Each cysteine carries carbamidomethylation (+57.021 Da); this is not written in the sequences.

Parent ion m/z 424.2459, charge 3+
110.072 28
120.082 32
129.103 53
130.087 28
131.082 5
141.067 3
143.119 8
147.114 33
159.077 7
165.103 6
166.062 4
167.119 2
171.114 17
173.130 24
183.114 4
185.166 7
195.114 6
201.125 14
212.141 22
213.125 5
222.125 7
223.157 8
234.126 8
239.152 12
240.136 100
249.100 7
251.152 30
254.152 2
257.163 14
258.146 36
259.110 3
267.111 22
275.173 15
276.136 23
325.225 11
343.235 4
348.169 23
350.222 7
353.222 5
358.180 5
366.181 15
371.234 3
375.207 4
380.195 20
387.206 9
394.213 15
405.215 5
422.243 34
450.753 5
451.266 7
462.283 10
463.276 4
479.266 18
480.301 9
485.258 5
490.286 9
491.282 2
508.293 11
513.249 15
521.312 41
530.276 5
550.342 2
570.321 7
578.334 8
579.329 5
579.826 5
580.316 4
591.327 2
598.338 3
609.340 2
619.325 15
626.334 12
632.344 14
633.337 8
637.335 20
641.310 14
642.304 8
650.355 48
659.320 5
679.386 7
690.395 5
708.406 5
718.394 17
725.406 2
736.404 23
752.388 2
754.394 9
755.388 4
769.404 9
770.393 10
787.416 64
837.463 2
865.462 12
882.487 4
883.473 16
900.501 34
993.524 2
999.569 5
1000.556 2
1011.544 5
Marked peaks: y1 at 147.114, y2 at 275.173, y3 at 422.243, y4 at 521.312, y5 at 650.355, y6 at 787.416, y6^2+ at 394.213, y7 at 900.501, y7^2+ at 450.753, y8 at 999.569, y10^2+ at 579.329, b2 at 171.114, b4 at 371.234, y1-H2O at 129.103, y1-NH3 at 130.087, y2-H2O at 257.163, y2-NH3 at 258.146, y3-NH3 at 405.215, y5-H2O at 632.344, y6-H2O at 769.404, y6-NH3 at 770.393, y7-H2O at 882.487, y7-NH3 at 883.473, y8-H2O^2+ at 491.282, y10-H2O^2+ at 570.321, b3-H2O at 254.152, b4-H2O at 353.222, a2 at 143.119, a4 at 343.235, int. GT-CO at 131.082, int. GT-H2O at 141.067, int. GT at 159.077, int. TV-CO at 173.130, int. TV-H2O at 183.114, int. TV at 201.125, int. LH-CO at 223.157, int. HE-H2O at 249.100, int. LH at 251.152, int. HE at 267.111, int. FQ at 276.136, int. HEV-H2O at 348.169, int. VLH at 350.222, int. HEV at 366.181, int. VFQ at 375.207, int. LHE at 380.195, int. VLHE at 479.266, int. HEVF at 513.249, immonium H at 110.072, immonium F at 120.082, y10^2+ 13C at 579.826
Best hit: IGTVLHEVFQK
P(correct): 0.99
Elemental formula: C59H95N15O16 | Calculated monoisotopic mass: 1269.7081 Da | Mass error: +6.1 ppm | Source protein: DNA replication ATP-dependent helicase/nuclease DNA2 (DNA2, P51530) | Precursor neutral mass: 1269.716 Da | Residues the ladder does not order: none

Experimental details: The origin of the sample is Homo sapiens. Ions fragmented via HCD.